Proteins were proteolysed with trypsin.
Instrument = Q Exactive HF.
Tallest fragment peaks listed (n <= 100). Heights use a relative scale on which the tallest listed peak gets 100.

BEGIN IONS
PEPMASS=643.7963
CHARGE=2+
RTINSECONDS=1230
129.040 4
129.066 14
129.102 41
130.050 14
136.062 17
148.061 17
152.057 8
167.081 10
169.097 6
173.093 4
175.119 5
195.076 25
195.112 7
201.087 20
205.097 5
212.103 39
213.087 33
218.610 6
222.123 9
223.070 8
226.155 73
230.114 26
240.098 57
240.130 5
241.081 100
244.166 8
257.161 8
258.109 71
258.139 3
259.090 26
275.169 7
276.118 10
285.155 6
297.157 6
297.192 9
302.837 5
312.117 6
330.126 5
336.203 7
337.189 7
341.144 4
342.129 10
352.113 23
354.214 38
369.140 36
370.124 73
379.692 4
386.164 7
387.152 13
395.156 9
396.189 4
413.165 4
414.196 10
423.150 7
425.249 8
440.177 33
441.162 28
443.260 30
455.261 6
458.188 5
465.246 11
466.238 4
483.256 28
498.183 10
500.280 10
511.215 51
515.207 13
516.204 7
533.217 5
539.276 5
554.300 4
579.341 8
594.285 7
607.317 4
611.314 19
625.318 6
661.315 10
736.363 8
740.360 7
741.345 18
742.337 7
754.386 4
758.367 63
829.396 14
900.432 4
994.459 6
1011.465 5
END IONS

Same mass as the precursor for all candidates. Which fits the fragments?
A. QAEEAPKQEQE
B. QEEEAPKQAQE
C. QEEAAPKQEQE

Best fit: C

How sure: almost certain, 99%
Ions assigned: y1-H2O = 130.050, y1 = 148.061, internal AP = 169.097, internal EA-CO = 173.093, internal EA = 201.087, internal PK = 226.155, a2 = 230.114, b2-H2O = 240.098, b2-NH3 = 241.081, internal KQ = 257.161, b2 = 258.109, y2-NH3 = 259.090, y2 = 276.118, internal APK = 297.192, internal PKQ = 354.214, b3-H2O = 369.140, b3-NH3 = 370.124, y6++ = 379.692, internal QEQ = 386.164, b3 = 387.152, internal APKQ = 425.249, b4-H2O = 440.177, b4-NH3 = 441.162, b4 = 458.188, internal PKQE = 483.256, b5-H2O = 511.215, y4-H2O = 515.207, y4 = 533.217, internal PKQEQ = 611.314, y5 = 661.315, b7-H2O = 736.363, y6-H2O = 740.360, y6-NH3 = 741.345, b7 = 754.386, y6 = 758.367, y7 = 829.396, y8 = 900.432, b9-NH3 = 994.459, b9 = 1011.465